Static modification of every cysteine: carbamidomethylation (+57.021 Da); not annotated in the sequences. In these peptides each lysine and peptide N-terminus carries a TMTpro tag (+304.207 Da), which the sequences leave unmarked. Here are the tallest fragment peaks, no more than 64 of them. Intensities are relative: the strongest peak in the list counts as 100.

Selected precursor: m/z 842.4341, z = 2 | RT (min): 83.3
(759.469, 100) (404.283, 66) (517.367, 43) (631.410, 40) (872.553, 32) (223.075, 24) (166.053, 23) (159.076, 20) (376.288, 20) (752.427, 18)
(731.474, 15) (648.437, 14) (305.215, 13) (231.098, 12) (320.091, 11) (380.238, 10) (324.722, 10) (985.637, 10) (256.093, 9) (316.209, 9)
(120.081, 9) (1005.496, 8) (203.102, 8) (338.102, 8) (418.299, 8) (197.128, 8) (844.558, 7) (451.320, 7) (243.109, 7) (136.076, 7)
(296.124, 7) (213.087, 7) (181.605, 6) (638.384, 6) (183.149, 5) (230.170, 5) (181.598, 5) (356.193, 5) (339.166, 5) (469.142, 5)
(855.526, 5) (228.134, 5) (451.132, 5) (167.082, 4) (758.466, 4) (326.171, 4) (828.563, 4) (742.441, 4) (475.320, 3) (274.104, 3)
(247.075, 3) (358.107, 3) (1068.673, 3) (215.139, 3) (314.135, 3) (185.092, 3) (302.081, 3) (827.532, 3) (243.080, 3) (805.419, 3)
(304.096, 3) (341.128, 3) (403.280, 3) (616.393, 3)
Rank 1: VINQILTEMDGM(+15.99)
Conf.: almost certain
Modified residues: oxidation on M12; Calculated monoisotopic mass: 1682.8544 Da; Error: -0.4 ppm; Intensity explained: 72%; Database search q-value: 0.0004; Source protein: Transitional endoplasmic reticulum ATPase (Vcp, Q01853); Residues: 600-611; Observed mass: 1682.854 Da; Cleavage: one end was not made by the enzyme; Order taken from the database: T7-E8
Labelled peaks: y2-64 159.08, y1 166.05, int LT-18 197.13, int TE-28 203.10, int TE-18 213.09, int LT 215.14, y2 223.08, int IN 228.13, int TE 231.10, int NQ 243.11, int MD 247.08, y3-64 274.10, int MDG 304.10, cleaved tag 305.22, y3-18 320.09, y3 338.10, int INQ 356.19, a1 376.29, b1 404.28, y4-18 451.13, y4 469.14, b2 517.37, b3 631.41, a4 731.47, b4-17 742.44, b4 759.47, a5 844.56, b5-17 855.53, b5 872.55, b6 985.64, b7-18 1068.67

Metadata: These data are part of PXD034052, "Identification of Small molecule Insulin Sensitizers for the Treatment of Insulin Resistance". The biological source of the sample is Mus musculus. Sample details: multiplex: pooled TMTpro-16plex channels of mixed experimental conditions. Peptides were produced with trypsin as the protease. Precursors were fragmented using HCD; instrument: Orbitrap Eclipse.